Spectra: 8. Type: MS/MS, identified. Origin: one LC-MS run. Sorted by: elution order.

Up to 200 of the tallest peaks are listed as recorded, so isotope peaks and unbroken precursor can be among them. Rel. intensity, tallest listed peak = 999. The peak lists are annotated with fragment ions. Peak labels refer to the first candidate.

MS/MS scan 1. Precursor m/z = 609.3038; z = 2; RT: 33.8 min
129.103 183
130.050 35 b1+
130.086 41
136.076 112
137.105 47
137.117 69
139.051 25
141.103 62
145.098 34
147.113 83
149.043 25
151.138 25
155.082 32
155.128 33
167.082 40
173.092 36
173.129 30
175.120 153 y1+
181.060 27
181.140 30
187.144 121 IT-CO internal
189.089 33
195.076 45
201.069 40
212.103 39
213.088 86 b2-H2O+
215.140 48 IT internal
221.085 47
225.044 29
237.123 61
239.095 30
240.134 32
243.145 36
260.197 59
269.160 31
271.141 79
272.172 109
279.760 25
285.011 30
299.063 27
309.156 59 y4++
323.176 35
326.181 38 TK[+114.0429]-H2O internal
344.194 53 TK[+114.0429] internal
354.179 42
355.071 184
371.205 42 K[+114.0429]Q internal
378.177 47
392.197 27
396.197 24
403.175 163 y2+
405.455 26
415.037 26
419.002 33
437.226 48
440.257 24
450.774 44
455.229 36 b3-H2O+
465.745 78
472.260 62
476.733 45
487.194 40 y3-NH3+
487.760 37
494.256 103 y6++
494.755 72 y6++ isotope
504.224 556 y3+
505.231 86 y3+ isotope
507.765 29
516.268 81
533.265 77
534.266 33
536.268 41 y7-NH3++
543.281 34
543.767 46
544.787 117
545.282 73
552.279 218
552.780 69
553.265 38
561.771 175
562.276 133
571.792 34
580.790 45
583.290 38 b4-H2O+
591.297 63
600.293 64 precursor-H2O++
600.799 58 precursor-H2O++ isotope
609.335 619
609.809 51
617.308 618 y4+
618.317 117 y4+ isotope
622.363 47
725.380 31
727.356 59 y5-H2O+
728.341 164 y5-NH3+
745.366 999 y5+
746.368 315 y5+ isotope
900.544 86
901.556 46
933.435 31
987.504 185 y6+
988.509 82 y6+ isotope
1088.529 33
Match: [+42.0106]-STK[+114.0429]QITC[+125.0477]R (probable, 90%)

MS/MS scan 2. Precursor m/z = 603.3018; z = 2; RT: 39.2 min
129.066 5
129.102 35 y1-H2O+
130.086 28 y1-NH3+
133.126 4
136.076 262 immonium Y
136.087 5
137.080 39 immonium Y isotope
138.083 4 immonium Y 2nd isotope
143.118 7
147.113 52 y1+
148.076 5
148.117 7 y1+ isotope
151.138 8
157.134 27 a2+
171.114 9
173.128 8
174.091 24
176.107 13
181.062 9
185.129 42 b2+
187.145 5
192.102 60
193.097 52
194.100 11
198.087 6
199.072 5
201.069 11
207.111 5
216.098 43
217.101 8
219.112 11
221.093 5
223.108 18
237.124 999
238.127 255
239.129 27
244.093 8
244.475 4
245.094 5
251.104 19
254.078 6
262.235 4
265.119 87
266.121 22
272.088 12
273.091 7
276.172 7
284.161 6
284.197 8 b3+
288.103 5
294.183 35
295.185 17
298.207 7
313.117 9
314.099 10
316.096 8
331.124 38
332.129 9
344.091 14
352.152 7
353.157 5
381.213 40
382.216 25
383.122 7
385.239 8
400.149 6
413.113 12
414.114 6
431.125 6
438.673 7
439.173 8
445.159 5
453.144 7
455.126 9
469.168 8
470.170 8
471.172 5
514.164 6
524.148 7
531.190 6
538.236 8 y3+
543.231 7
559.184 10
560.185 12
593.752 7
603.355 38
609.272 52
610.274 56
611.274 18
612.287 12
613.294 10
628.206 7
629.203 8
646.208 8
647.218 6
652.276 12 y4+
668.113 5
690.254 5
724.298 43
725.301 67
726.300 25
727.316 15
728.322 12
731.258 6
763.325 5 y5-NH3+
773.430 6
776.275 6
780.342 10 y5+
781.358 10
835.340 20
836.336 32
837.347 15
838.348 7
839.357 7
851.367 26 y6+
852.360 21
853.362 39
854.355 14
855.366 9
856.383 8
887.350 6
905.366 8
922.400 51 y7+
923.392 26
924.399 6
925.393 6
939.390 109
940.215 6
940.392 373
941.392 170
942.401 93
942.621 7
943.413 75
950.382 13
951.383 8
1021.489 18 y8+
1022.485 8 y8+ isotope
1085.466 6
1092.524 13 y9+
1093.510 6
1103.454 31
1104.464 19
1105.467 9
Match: IAVAAQNC[+125.0477]YK (probable, 90%)

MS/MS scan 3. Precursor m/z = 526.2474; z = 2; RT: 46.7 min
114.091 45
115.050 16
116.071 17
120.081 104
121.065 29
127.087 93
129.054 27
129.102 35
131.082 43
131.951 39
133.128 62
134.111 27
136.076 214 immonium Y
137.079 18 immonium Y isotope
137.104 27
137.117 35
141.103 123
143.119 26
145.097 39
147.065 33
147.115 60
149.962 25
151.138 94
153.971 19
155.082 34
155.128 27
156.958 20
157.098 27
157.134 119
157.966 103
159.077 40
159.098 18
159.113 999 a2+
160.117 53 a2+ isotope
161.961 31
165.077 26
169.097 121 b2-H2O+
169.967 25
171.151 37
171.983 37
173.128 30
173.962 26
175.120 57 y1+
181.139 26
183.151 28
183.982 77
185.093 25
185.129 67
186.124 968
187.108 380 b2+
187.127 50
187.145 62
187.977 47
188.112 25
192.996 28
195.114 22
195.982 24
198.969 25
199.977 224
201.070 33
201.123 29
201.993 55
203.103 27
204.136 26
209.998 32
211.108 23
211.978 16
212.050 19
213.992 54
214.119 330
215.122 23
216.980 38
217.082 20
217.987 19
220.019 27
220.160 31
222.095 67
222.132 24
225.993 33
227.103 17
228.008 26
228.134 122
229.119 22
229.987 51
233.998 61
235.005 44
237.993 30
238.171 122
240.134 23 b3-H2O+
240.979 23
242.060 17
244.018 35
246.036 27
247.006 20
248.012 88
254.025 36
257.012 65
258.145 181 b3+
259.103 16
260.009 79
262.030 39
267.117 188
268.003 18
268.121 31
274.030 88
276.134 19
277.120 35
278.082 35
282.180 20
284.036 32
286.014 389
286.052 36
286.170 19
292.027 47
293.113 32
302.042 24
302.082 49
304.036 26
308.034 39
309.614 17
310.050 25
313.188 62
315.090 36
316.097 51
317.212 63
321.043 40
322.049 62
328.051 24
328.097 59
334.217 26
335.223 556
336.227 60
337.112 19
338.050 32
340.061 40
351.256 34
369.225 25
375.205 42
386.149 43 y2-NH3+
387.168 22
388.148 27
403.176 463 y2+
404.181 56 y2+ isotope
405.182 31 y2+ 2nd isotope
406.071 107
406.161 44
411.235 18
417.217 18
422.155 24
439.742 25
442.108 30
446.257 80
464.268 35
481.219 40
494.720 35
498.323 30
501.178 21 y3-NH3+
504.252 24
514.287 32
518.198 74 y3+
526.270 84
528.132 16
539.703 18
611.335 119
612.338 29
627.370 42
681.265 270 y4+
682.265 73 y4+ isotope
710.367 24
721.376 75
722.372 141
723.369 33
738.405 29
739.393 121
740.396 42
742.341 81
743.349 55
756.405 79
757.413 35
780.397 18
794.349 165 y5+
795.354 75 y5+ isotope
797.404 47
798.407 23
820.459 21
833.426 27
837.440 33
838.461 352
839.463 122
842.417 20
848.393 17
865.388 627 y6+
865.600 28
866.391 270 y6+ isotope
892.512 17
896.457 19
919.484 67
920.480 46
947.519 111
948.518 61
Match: SVALYDC[+125.0477]R (probable, 90%)

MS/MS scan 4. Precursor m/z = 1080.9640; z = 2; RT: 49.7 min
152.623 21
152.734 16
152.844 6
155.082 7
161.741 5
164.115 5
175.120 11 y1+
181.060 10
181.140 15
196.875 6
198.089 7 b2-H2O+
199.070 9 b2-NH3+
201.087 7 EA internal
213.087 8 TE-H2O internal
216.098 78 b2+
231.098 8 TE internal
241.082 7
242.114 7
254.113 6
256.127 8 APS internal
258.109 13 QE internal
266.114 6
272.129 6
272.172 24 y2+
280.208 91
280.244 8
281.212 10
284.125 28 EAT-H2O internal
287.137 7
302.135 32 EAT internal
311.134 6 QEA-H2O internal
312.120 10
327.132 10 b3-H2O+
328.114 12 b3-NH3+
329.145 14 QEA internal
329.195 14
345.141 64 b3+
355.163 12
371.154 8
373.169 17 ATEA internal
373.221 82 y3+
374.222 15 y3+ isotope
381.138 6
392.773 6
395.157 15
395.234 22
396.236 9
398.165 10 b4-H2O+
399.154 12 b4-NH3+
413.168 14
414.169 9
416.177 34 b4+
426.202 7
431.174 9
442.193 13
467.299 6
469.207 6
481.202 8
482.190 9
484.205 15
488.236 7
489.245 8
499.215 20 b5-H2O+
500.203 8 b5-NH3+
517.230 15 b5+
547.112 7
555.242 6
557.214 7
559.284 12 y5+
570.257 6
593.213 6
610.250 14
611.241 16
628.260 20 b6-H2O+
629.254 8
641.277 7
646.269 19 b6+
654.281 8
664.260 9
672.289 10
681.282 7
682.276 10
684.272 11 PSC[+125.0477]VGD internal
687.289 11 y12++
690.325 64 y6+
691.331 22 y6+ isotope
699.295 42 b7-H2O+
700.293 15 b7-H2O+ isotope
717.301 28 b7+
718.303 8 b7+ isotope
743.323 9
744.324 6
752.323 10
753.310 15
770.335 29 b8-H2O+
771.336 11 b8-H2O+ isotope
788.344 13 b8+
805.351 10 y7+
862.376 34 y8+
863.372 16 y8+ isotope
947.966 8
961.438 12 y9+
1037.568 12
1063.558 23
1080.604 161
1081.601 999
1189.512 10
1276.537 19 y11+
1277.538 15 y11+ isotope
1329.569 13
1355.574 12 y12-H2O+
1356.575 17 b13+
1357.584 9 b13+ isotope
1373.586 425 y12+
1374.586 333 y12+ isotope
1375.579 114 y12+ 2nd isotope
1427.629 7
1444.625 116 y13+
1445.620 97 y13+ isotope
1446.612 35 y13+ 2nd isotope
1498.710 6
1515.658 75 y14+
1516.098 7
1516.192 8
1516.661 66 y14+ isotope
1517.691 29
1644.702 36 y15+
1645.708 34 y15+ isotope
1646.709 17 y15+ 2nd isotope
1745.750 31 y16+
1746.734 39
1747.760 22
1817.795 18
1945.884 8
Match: SQEATEAAPSC[+125.0477]VGDMADTPR (probable, 90%)

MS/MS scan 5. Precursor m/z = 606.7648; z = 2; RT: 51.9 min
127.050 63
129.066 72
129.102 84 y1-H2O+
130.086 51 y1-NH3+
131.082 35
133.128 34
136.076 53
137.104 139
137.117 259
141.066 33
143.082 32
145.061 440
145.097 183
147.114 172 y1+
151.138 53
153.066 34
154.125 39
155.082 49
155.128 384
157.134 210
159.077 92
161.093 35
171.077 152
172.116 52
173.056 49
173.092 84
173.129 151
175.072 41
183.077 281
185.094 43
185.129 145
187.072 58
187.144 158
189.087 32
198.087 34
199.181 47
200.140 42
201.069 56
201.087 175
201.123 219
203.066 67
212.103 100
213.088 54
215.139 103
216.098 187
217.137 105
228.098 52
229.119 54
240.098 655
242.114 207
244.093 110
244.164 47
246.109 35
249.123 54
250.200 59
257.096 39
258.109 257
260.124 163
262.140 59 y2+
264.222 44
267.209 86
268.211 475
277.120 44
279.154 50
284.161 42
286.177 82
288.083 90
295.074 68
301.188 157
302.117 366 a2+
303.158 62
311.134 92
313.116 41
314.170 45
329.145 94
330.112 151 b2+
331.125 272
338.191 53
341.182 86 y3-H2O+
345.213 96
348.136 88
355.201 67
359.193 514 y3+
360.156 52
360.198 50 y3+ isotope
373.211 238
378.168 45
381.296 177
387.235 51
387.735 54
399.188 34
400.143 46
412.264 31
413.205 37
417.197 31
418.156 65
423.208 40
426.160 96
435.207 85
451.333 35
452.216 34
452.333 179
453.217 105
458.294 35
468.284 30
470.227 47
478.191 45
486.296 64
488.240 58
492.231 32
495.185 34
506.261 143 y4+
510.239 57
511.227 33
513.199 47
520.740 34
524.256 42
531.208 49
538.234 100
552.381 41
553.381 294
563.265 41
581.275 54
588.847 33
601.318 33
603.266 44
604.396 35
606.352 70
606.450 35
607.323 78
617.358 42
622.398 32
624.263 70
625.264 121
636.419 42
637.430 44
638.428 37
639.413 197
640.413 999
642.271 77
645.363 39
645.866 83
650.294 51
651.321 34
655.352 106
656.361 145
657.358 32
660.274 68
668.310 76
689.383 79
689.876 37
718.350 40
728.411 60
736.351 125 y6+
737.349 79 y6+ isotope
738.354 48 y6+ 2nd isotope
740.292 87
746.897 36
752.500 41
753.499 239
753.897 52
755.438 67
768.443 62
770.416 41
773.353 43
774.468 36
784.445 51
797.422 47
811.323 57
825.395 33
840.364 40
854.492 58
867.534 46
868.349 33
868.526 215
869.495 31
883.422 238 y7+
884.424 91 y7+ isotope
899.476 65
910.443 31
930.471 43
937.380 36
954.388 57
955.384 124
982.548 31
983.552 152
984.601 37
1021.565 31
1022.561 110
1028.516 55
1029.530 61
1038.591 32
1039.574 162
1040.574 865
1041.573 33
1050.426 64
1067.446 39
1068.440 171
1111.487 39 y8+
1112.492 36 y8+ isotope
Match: TC[+125.0477]FETFPDK (probable, 90%)

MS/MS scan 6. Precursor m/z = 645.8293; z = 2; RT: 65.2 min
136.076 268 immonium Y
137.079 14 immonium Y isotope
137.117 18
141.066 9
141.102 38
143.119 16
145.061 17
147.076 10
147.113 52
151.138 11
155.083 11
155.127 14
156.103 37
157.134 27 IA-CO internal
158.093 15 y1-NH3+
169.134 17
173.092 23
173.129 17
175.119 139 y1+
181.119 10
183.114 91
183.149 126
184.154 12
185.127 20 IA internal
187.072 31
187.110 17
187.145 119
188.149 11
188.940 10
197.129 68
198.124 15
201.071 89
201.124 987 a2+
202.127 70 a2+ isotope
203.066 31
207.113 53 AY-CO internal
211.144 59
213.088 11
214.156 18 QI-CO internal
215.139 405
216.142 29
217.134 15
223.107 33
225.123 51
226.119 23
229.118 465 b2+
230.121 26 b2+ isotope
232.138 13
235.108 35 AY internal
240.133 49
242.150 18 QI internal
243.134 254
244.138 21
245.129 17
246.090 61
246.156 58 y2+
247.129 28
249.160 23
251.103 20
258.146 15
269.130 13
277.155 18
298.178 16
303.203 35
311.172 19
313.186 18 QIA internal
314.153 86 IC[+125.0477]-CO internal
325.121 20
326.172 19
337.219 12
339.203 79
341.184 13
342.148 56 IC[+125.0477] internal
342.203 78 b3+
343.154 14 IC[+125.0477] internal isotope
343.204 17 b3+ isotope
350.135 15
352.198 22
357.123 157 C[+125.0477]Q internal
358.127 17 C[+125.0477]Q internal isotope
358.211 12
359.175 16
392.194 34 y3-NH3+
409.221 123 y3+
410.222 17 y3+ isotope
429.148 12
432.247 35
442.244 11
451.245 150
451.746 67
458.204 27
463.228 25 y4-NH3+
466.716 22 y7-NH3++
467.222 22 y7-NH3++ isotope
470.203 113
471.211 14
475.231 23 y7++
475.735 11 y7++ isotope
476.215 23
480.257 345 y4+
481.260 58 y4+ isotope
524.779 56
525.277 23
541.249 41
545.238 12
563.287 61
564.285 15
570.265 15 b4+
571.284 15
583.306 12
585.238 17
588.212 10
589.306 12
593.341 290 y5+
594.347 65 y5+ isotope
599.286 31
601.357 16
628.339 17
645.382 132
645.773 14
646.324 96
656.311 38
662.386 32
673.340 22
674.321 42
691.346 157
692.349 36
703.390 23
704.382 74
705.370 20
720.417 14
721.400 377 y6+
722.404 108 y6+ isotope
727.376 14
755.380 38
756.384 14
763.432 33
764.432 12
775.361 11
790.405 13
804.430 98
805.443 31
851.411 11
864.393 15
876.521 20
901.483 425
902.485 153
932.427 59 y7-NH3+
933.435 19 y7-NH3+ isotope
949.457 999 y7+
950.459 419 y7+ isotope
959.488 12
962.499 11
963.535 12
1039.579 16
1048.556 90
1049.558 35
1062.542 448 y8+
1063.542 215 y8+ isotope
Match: DIIC[+125.0477]QIAYAR (probable, 90%)

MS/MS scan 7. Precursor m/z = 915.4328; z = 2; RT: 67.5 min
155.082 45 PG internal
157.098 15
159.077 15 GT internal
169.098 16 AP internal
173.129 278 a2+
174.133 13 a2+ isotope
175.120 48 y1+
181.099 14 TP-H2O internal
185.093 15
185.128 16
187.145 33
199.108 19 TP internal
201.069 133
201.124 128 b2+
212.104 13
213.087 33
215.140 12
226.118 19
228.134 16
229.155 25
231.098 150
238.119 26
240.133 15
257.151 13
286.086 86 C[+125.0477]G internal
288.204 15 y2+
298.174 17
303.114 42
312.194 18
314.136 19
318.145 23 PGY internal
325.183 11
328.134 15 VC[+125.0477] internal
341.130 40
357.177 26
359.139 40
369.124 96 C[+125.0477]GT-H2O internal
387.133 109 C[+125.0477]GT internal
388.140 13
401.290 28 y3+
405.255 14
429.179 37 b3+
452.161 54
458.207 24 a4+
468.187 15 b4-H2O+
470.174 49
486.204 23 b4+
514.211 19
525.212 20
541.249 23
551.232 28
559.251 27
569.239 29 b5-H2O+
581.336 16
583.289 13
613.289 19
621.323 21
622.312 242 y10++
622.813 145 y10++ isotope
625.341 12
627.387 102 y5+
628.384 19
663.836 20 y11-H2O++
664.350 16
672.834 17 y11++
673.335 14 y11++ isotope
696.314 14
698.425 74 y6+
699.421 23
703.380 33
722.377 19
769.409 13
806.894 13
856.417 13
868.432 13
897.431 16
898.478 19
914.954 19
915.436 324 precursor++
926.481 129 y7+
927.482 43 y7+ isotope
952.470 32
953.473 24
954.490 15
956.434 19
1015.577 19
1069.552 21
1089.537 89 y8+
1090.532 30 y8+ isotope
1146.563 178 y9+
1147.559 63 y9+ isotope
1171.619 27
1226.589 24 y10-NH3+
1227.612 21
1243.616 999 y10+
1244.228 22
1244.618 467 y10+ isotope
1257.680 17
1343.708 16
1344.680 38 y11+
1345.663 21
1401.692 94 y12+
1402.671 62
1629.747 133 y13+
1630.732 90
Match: TVC[+125.0477]GTPGYC[+125.0477]APEILR (probable, 90%)

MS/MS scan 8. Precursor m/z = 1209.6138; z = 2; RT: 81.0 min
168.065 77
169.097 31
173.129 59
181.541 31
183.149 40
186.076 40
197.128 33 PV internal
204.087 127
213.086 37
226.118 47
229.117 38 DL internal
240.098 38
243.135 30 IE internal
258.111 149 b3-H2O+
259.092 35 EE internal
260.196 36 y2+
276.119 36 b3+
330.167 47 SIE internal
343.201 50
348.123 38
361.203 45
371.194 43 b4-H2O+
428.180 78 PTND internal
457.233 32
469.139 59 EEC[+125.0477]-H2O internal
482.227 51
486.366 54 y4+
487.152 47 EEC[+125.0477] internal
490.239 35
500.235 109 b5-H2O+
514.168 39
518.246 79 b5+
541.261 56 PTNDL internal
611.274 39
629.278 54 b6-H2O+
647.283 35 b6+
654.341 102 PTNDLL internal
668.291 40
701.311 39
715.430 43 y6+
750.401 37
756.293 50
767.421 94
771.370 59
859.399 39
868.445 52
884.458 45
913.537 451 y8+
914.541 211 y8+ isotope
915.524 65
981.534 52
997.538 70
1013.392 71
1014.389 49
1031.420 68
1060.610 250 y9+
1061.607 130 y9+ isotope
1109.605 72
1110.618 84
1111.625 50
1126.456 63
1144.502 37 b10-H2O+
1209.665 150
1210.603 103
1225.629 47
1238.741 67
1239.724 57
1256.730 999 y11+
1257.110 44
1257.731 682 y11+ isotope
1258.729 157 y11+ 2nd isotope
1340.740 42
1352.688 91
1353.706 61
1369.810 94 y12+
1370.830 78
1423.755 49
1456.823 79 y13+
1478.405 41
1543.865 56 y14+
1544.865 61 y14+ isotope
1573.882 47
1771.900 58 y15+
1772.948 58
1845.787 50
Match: TSSIEEC[+125.0477]SSLPVFPTNDLLLK (probable, 90%)

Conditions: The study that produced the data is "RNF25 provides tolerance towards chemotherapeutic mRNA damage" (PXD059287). The sample was prepared from Homo sapiens. The sample: strain: HAP1; material: cells; dose: 5 µM; time: 4 hours; extract: diGly (ubiquitin remnant) peptide enrichment. Proteolytic enzyme: trypsin. The spectra come from Q Exactive Plus, and fragmentation was by HCD.